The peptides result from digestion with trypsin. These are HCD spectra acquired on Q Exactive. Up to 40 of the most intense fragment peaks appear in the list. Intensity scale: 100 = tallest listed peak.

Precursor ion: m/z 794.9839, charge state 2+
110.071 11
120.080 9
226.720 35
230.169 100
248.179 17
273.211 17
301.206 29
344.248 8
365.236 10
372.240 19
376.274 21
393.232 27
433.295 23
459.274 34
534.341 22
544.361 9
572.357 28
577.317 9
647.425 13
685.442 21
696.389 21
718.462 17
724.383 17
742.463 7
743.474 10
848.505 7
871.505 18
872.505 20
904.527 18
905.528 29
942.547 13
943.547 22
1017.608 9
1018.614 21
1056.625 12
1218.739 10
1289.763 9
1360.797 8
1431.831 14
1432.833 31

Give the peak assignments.
y1	376.27
y2	433.30
y3	534.34
y4	647.43
y5	718.46
y7	904.53
y8	1017.61
b1	301.21
b2	372.24
b3	459.27
b4	572.36
b5	685.44
b6	742.46
b7	871.51
b8	942.55
a1	273.21
a2	344.25
a4	544.36
intact tag	230.17

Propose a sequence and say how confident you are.
1) (+229.16)-AASLLGEALTGK(+229.16) (prob. 0.99)

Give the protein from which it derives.
Photosystem II 22 kDa protein, chloroplastic (PSBS, Q9XF91), residues 102 to 113 (shared; other genes: 2).

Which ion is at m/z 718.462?
The signal at m/z 718.462 corresponds to y5, namely the last 5 residues (ALTGK), charge 1+.

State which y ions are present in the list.
y1, y2, y3, y4, y5, y7 and y8.

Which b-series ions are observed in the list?
b1, b2, b3, b4, b5, b6, b7 and b8.